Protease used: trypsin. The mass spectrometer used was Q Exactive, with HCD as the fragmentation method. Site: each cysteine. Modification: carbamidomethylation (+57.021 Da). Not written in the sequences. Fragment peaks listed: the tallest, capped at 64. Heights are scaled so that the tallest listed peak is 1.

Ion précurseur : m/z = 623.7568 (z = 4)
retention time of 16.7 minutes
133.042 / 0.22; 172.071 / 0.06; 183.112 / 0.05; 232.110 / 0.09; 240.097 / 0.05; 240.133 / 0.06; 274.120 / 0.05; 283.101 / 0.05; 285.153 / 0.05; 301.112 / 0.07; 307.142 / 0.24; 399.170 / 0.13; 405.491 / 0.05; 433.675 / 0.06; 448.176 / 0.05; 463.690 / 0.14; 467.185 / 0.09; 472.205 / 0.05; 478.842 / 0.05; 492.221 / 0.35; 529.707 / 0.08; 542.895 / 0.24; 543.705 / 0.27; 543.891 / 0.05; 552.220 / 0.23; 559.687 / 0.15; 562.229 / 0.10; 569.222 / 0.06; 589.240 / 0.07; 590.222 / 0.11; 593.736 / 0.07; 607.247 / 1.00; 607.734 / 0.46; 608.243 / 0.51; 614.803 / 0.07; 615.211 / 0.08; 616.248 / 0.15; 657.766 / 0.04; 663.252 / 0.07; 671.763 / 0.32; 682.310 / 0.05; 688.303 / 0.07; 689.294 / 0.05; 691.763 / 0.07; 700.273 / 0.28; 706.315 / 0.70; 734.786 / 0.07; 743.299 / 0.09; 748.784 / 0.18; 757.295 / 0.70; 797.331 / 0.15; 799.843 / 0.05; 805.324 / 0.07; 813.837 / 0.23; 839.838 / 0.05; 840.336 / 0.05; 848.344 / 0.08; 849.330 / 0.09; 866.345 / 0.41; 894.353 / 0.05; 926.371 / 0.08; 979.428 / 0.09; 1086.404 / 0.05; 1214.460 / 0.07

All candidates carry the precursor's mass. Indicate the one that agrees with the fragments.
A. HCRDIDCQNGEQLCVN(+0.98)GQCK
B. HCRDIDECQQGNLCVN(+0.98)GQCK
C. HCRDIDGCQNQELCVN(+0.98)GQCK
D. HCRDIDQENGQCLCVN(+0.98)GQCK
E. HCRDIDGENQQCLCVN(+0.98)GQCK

B
Matches (b and y ions) = 15 for A, 26 for B, 15 for C, 15 for D and 15 for E.

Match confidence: confident
Marked peaks:
| m/z | ion |
|---|---|
| 307.14 | y2+ |
| 492.22 | y4+ |
| 607.25 | y5+ |
| 706.32 | y6+ |
| 866.35 | y7+ |
| 433.68 | y7++ |
| 979.43 | y8+ |
| 848.34 | y14++ |
| 569.22 | b4+ |
| 682.31 | b5+ |
| 797.33 | b6+ |
| 399.17 | b6++ |
| 926.37 | b7+ |
| 463.69 | b7++ |
| 1086.40 | b8+ |
| 543.71 | b8++ |
| 1214.46 | b9+ |
| 607.73 | b9++ |
| 405.49 | b9+++ |
| 671.76 | b10++ |
| 448.18 | b10+++ |
| 700.27 | b11++ |
| 467.19 | b11+++ |
| 757.30 | b12++ |
| 813.84 | b13++ |
| 542.90 | b13+++ |
| 590.22 | y5-NH3+ |
| 689.29 | y6-NH3+ |
| 839.84 | y14-NH3++ |
| 663.25 | b10-NH3++ |
| 691.76 | b11-NH3++ |
| 748.78 | b12-NH3++ |
| 805.32 | b13-NH3++ |
| 172.07 | int GN |
| 274.12 | int LC |
| 285.15 | int GNL |
| 301.11 | int N(+0.98)GQ |
| 133.04 | C(cam) immonium |
| 840.34 | y14-NH3++ iso1 |